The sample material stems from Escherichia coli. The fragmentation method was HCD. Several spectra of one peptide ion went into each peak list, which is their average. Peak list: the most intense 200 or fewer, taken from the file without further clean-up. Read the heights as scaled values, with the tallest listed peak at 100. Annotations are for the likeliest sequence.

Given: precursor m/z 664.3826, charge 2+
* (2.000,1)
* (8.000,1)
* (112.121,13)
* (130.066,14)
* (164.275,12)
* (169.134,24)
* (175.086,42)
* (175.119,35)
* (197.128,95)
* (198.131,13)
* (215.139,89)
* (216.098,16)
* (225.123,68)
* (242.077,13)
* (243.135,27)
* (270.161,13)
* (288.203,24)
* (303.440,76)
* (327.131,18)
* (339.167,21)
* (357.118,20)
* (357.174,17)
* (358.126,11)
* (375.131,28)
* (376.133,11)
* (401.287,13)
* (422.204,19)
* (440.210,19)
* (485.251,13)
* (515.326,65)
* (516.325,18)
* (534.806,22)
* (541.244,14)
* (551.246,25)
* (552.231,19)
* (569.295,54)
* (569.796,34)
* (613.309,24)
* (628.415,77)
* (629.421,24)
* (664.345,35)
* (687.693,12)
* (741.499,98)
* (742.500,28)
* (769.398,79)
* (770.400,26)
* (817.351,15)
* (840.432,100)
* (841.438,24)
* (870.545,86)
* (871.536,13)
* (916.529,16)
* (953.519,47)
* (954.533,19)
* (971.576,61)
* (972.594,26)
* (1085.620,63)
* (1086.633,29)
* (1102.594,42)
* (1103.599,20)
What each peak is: 175.12: y1, 288.20: y2, 401.29: y3, 515.33: y4, 628.42: y5, 741.50: y6, 870.55: y7, 971.58: y8, 1085.62: y9, 243.14: b2, 357.17: b3, 534.81: y9-NH3²⁺, 225.12: b2-H2O, 339.17: b3-H2O, 440.21: b4-H2O, 215.14: a2, 216.10: int. NT, 516.33: y4 13C, 629.42: y5 13C, 742.50: y6 13C, 871.54: y7 13C, 972.59: y8 13C, 1086.63: y9 13C
Match: ELNTELLNLLR
Assignment confidence: almost certain, 99%
Elemental formula: C58H102N16O19
Theoretical neutral mass: 1326.7507 Da
Bond coverage: 9 of 10
Organism: Escherichia coli
Stretches of unproven order: E1-L2